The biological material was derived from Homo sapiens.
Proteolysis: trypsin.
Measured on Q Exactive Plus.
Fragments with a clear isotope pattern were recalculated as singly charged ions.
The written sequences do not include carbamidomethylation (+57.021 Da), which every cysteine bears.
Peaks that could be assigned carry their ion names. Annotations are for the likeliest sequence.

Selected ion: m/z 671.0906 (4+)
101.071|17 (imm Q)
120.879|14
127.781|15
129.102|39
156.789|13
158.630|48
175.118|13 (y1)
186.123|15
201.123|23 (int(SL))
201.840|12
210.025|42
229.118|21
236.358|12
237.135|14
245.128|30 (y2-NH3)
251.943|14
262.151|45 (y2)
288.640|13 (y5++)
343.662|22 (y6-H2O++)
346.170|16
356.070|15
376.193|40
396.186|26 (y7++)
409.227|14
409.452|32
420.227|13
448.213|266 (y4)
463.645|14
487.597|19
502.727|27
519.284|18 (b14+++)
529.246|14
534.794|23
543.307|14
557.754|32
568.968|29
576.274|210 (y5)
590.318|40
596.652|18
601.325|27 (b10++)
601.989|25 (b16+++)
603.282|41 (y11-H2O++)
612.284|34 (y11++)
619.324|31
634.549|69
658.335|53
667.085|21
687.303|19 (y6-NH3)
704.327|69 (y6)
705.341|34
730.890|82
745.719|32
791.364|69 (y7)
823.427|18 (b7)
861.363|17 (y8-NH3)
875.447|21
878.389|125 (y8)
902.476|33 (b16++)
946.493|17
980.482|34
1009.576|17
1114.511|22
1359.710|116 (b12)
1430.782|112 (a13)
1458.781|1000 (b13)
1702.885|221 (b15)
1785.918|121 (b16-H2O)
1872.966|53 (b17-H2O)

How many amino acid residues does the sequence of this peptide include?
Length: 24 residues.

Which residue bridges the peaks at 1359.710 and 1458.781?
They sit 99.071 apart, and that matches valine (V) (residue mass 99.068).

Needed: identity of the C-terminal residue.
It is arginine (R).

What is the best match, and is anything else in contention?
1. SSLREHLQIHTGVPFTSSQQGESR | 99%